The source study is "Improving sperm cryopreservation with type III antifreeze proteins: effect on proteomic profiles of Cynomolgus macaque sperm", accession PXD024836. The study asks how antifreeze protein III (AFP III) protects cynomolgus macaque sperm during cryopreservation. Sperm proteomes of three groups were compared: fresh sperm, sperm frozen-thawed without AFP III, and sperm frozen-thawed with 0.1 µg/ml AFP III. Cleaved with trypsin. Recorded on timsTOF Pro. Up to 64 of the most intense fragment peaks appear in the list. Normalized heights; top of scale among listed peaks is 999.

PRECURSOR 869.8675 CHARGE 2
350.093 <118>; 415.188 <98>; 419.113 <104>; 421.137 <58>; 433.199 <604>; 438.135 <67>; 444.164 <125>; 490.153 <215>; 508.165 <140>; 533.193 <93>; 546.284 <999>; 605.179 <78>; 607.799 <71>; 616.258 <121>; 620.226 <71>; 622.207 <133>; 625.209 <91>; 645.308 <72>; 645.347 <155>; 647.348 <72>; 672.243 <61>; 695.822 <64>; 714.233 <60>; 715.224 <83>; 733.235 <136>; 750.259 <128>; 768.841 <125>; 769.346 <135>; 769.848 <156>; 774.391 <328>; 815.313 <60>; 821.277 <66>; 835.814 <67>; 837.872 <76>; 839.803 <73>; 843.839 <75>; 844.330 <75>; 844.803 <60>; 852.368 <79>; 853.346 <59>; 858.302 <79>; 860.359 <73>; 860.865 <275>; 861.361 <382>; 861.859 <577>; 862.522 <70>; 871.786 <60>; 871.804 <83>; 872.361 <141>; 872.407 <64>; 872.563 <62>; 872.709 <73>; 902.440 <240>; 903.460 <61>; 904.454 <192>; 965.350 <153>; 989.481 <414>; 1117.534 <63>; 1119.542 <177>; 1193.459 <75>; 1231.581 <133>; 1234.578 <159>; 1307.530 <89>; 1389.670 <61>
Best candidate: SDM[Oxidation]SANQSQEVLEER - 0.99
Chemical formula: C67H111N21O31S
Error: -15.6 ppm
Intensity explained: 68%
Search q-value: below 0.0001
Measured neutral mass: 1737.720 Da
Order not fixed by the main ion series: S1-D2, S4-A5, E13-R15
Assigned peaks:
350.093 <118> [b3]; 415.188 <98> [y3-H2O]; 419.113 <104> [b4-H2O]; 421.137 <58> [int(DM[Oxidation]SA)]; 433.199 <604> [y3]; 438.135 <67> [?]; 444.164 <125> [b5-CH4SO]; 490.153 <215> [b5-H2O]; 508.165 <140> [b5]; 533.193 <93> [?]; 546.284 <999> [y4]; 605.179 <78> [b6-NH3]; 607.799 <71> [?]; 616.258 <121> [?]; 620.226 <71> [?]; 622.207 <133> [b6]; 625.209 <91> [?]; 645.308 <72> [?]; 645.347 <155> [y5]; 647.348 <72> [?]; 672.243 <61> [?]; 695.822 <64> [?]; 714.233 <60> [?]; 715.224 <83> [?]; 733.235 <136> [b7-NH3]; 750.259 <128> [b7]; 768.841 <125> [y13²⁺]; 769.346 <135> [y13²⁺+i]; 769.848 <156> [y13²⁺+2i]; 774.391 <328> [y6]; 815.313 <60> [?]; 821.277 <66> [?]; 835.814 <67> [?]; 837.872 <76> [prec-CH4SO²⁺]; 839.803 <73> [?]; 843.839 <75> [?]; 844.330 <75> [?]; 844.803 <60> [?]; 852.368 <79> [?]; 853.346 <59> [?]; 858.302 <79> [?]; 860.359 <73> [?]; 860.865 <275> [prec-H2O²⁺]; 861.361 <382> [prec-NH3²⁺]; 861.859 <577> [prec-NH3²⁺+i]; 862.522 <70> [?]; 871.786 <60> [?]; 871.804 <83> [?]; 872.361 <141> [?]; 872.407 <64> [?]; 872.563 <62> [?]; 872.709 <73> [?]; 902.440 <240> [y7]; 903.460 <61> [?]; 904.454 <192> [?]; 965.350 <153> [b9]; 989.481 <414> [y8]; 1117.534 <63> [y9]; 1119.542 <177> [?]; 1193.459 <75> [b11]; 1231.581 <133> [y10]; 1234.578 <159> [?]; 1307.530 <89> [?]; 1389.670 <61> [?]